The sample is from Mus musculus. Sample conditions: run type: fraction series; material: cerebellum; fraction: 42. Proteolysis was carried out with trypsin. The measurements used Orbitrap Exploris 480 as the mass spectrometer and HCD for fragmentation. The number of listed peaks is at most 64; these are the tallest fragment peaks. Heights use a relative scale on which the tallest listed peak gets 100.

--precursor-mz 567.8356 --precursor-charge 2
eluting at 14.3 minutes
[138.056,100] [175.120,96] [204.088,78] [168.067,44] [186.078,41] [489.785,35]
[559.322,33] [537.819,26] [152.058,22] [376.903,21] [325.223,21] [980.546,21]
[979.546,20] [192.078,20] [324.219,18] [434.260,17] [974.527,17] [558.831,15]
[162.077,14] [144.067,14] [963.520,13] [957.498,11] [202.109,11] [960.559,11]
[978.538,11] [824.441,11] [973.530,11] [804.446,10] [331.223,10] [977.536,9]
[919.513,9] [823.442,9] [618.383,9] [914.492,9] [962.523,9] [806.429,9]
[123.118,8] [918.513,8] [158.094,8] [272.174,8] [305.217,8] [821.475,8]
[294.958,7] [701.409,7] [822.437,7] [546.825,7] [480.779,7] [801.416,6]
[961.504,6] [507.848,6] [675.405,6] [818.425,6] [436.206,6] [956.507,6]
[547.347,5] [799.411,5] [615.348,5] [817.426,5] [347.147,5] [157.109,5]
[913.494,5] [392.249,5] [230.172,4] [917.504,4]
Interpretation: [TMTpro]-ELAGERR (0.98)
Bond coverage: 6 of 6
Neutral mass: 1133.657 Da
Order taken from the database: none
Annotation: 175.120 = y1, 331.223 = y2, 701.409 = y6, 434.260 = b1, 547.347 = b2, 618.383 = b3, 675.405 = b4, 804.446 = b5, 960.559 = b6, 480.779 = b6^2+, 157.109 = y1-H2O, 158.094 = y1-NH3, 558.831 = precursor-H2O^2+, 559.322 = precursor-NH3^2+, 305.217 = intact tag